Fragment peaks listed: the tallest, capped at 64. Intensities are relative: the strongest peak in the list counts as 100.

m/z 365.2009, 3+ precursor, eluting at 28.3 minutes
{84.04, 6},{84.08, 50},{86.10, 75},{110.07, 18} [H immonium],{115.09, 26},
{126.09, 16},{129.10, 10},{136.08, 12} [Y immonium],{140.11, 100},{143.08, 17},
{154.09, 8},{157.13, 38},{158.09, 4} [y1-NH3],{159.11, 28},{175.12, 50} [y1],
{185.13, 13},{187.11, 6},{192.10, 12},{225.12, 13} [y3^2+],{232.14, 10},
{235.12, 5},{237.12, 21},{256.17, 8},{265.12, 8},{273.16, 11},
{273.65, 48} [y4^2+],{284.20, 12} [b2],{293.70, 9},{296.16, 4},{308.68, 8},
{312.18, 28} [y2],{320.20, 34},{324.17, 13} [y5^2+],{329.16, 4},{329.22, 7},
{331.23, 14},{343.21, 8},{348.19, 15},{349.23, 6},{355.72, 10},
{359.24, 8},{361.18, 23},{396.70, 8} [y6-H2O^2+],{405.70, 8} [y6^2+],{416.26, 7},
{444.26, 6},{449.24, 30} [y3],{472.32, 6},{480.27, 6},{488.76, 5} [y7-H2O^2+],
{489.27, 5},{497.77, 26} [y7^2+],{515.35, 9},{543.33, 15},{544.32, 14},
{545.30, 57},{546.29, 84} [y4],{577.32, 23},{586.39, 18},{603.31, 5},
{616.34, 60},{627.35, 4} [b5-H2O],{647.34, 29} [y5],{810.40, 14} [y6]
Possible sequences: {"VK[Propionyl]YTPHHR": 0.90}
Formula: C50H76N16O12 | Precursor error: -1.8 ppm | Matched intensity: 32% | Cleavages seen: 7 of 7 | Species: Homo sapiens | Neutral mass: 1092.581 Da | Stretches of unproven order: none

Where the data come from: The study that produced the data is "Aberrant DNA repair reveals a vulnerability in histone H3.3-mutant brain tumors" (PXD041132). Sample species: Homo sapiens. Digestion protease: trypsin. Instrument and fragmentation method: Q Exactive HF, HCD.